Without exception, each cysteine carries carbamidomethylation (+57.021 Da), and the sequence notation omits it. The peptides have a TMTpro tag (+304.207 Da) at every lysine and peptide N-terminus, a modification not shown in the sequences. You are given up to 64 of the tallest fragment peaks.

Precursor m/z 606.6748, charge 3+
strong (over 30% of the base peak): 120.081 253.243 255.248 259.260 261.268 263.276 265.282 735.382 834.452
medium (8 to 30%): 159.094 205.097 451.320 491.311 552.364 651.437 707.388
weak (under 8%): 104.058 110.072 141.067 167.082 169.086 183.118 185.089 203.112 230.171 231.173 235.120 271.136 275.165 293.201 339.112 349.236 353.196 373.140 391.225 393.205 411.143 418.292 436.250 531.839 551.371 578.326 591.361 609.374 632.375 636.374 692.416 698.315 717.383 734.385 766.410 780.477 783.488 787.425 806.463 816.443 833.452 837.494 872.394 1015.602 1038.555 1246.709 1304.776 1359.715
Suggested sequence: SVDEVFGEVTK
Posterior probability: 99%
Formula: C69[13C]14H134N14[15N]4O26; Precursor mass error: -2.3 ppm; Cleavages seen: 8 of 10; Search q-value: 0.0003; Precursor neutral mass: 1817.003 Da
Peak annotations: 120.081 imm(F); 451.320 y1; 491.311 b2; 552.364 y2; 651.437 y3; 707.388 a4; 717.383 b4-H2O; 735.382 b4; 780.477 y4; 816.443 b5-H2O; 834.452 b5; 837.494 y5; 1038.555 b7

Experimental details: Derived from Cricetulus griseus. Conditions of this sample: run type: fraction series; strain: CHO-K1 GS; material: cells; extract: tryptic peptides, high pH reversed-phase fraction; fraction: fraction 3. Enzyme: trypsin. Note that the instrument was timsTOF Pro.